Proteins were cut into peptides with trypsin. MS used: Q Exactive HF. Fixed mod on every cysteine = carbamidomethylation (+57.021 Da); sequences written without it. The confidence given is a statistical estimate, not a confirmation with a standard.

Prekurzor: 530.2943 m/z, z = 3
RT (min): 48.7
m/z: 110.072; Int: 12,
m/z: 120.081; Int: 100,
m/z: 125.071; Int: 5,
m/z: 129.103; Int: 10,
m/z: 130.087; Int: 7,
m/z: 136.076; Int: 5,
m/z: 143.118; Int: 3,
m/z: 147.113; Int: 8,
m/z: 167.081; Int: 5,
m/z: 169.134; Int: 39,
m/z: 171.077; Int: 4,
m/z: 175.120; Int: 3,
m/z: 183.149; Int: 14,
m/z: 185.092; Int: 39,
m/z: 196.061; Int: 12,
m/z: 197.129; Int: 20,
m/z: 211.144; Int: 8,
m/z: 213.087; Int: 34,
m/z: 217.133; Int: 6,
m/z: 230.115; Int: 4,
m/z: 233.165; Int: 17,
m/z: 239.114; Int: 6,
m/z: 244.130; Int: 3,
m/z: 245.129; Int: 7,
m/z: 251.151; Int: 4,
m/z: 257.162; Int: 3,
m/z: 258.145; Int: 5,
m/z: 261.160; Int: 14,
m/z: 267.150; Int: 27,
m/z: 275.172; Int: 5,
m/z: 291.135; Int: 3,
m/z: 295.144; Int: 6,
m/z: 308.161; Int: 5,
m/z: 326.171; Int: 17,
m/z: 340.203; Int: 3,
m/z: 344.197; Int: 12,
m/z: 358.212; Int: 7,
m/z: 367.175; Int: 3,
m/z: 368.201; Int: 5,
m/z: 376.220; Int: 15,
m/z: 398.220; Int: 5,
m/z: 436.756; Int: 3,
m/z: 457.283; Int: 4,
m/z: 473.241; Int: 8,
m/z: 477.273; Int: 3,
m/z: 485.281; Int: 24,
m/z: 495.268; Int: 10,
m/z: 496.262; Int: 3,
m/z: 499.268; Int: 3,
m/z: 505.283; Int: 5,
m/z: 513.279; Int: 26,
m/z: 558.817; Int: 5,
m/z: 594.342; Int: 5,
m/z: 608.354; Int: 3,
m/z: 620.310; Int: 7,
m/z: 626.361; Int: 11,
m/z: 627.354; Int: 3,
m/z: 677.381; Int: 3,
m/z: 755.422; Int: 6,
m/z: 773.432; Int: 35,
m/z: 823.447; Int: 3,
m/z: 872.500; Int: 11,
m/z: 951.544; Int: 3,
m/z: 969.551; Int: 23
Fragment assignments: 147.113: y1 +K, 275.172: y2 +Q, 376.220: y3 +T, 513.279: y4 +H, 626.361: y5 +I, 773.432: y6 +F, 872.500: y7 +V, 436.756: y7^2, 969.551: y8 +P, 485.281: y8^2, 558.817: y9^2 +F, 213.087: b2 +DP, 326.171: b3 +I, 473.241: b4 +F, 620.310: b5 +F, 129.103: y1-H2O, 130.087: y1-NH3, 257.162: y2-H2O, 258.145: y2-NH3, 358.212: y3-H2O, 495.268: y4-H2O, 608.354: y5-H2O, 755.422: y6-H2O, 951.544: y8-H2O, 308.161: b3-H2O, 185.092: a2, 169.134: PV-CO internal, 183.149: PI-CO internal, 197.129: PV internal, 211.144: PI internal, 217.133: FP-CO internal, 230.115: TQ internal, 233.165: IF-CO internal, 239.114: HT internal, 245.129: FP internal, 251.151: IH internal, 261.160: IF internal, 267.150: FF-CO internal, 295.144: FF internal, 344.197: FPV internal, 367.175: HTQ internal, 398.220: FIH internal, 457.283: PVFI internal, 499.268: FIHT internal, 505.283: PIFF internal, 594.342: PVFIH internal, 110.072: immonium H, 120.081: immonium F
Possible identities:
#1 DPIFFPVFIHTQK	0.99
Chemical formula: C79H113N17O18 | Calculated monoisotopic mass: 1587.8449 Da | Precursor neutral mass: 1587.861 Da